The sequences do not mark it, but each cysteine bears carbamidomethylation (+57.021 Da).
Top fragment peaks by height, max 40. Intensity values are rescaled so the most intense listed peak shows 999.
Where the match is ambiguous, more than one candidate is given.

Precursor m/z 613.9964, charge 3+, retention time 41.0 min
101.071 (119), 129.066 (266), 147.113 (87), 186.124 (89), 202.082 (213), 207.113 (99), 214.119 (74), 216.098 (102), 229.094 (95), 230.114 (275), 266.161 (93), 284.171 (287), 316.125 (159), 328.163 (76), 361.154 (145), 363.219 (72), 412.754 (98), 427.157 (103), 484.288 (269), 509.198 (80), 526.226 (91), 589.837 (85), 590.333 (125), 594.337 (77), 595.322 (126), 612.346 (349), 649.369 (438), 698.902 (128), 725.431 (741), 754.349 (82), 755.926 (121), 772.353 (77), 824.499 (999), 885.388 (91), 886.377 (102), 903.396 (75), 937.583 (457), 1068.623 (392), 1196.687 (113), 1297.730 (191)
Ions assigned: a2 = 101.071, b2 = 129.066, y1 = 147.113, internal NV-CO = 186.124, internal SN = 202.082, internal NV = 214.119, b3 = 216.098, internal NN = 229.094, internal TQ = 230.114, y2-H2O = 266.161, y2 = 284.171, internal SNN = 316.125, internal NNV = 328.163, internal TQM = 361.154, y6 2+ = 363.219, y7 2+ = 412.754, b5-NH3 = 427.157, y4 = 484.288, b6-NH3 = 526.226, y10-H2O 2+ = 589.837, y10-NH3 2+ = 590.333, y5-H2O = 594.337, y5-NH3 = 595.322, y5 = 612.346, y11 2+ = 649.369, y12 2+ = 698.902, y6 = 725.431, b8-H2O = 754.349, y13 2+ = 755.926, b8 = 772.353, y7 = 824.499, b9-H2O = 885.388, b9-NH3 = 886.377, b9 = 903.396, y8 = 937.583, y9 = 1068.623, y10 = 1196.687, y11 = 1297.730
Likeliest peptide: GASNNVTQMIVLQSLHK (99%)
Monoisotopic mass: 1838.9673 Da
Precursor mass error: +0.1 ppm
Intensity explained: 98%

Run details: Fragmentation was carried out by HCD. The sample consists of synthetic peptides.